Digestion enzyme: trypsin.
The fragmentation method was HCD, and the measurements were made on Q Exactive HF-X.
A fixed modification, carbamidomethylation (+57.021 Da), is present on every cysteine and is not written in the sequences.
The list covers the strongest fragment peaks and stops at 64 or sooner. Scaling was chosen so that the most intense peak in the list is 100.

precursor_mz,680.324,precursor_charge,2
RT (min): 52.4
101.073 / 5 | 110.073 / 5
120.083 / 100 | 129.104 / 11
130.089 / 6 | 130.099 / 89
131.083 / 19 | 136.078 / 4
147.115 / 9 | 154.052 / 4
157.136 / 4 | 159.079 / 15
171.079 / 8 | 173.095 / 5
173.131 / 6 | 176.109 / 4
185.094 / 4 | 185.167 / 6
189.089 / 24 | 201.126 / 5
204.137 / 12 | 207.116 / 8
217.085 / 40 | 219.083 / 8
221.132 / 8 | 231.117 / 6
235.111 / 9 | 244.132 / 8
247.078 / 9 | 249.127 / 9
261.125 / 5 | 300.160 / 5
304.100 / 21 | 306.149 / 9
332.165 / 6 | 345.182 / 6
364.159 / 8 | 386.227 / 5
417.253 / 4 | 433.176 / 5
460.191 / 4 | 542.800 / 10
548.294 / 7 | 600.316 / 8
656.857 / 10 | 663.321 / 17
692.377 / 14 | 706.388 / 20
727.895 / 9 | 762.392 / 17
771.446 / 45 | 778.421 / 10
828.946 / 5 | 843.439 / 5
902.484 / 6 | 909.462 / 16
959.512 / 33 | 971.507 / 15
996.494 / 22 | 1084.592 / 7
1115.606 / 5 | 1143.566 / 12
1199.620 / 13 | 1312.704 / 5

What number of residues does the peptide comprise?
Residues: 12.

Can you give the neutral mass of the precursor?
In daltons, 1358.633, from (m/z − 1.00728) × 2.

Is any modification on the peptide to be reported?
No modification to report.

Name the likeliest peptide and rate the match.
SEFSFVDMNGVK
Confidence in the match: 99%

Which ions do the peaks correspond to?
120.083 imm(F), 129.104 y1-H2O, 130.089 y1-NH3, 147.115 y1, 189.089 a2, 217.085 b2, 332.165 y6^2, 364.159 b3, 417.253 y4, 433.176 b4-H2O, 460.191 int. VDMN, 548.294 y5, 663.321 y6, 762.392 y7, 909.462 y8, 996.494 y9, 1143.566 y10

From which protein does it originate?
Uncharacterized protein (RAK27_13545, A0AAW9K8W5, Carnobacterium maltaromaticum), residues 199 to 210.

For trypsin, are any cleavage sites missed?
Zero missed sites.

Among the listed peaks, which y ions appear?
y1, y4, y5, y6, y7, y8, y9 and y10.